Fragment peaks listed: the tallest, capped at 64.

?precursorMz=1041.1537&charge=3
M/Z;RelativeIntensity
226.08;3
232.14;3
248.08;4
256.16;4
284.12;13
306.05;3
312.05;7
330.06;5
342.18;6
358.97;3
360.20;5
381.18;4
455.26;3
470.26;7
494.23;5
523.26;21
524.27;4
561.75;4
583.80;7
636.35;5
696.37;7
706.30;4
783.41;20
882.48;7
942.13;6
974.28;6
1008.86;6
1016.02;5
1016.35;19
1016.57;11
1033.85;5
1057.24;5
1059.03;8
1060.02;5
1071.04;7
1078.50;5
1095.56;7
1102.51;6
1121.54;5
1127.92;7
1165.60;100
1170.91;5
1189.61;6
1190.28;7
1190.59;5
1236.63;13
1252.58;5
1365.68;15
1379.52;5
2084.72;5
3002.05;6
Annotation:
232.14,y(2) +GR
360.20,y(3) +Q
523.26,y(4) +Y
636.35,y(5) +L
783.41,y(6) +F
882.48,y(7) +V
1165.60,y(10) +PGE
1236.63,y(11) +A
1365.68,y(12) +E
256.16,b(3) +AIA
455.26,b(6) +AGA
696.37,b(9)-H2O
1102.51,b(13)-H2O
284.12,internal PGE
Assignment: AIAAGASTAMMGSMFAGTEEAPGEVFLYQGR (confidence 0.90)
PTMs: none | Elemental formula: C135H209N35O44S3 | Precursor error: +1.2 ppm | Bond coverage: 11 of 30 | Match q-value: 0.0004 | Neutral mass: 3120.439 Da | Residues whose order the peaks leave open: A1-A3, A4-A6, S7-E19, P22-E24, G30-R31

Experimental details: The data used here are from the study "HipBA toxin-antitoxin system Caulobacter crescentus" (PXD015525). Material from Caulobacter vibrioides NA1000 was analysed. Conditions of this sample: strain: NA1000; material: cells; genotype: wild type; time: exponential phase; medium: PYE; extract: SCX fraction, IMAC phosphopeptide enrichment. The proteins had been digested by trypsin. Fragmentation: HCD; instrument: Q Exactive.